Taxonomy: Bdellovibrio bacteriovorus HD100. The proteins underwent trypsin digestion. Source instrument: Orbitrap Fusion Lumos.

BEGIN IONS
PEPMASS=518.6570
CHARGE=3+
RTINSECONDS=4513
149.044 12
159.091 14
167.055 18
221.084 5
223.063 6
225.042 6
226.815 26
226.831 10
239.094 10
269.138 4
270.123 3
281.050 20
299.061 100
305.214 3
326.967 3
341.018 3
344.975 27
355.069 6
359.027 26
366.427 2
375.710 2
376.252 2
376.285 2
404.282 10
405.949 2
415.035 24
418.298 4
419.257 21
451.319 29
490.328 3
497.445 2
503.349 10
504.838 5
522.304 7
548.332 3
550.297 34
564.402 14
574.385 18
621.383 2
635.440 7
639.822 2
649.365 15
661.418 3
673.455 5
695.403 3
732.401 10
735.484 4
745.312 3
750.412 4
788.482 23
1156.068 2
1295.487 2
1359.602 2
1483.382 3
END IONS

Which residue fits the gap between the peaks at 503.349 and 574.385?
They sit 71.036 apart, and that matches alanine (A) (residue mass 71.037).

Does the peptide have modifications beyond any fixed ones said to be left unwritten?
Yes, namely a TMTpro tag on the N-terminus and a TMTpro tag on K9.

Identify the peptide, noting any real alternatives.
(tmtpro)-VVAVDMAIK(tmtpro)
How sure: 99%

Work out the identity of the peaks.
mz,ion
305.214,intact tag
376.285,a1+
404.282,b1+
451.319,y1+
503.349,b2+
564.402,y2+
574.385,b3+
635.440,y3+
673.455,b4+
788.482,b5+

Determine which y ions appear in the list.
y1, y2 and y3.

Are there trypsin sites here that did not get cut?
Count: 0.

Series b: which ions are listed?
b1, b2, b3, b4 and b5.

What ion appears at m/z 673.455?
The peak at m/z 673.455 is b4+: the first 4 residues (VVAV), charge 1+.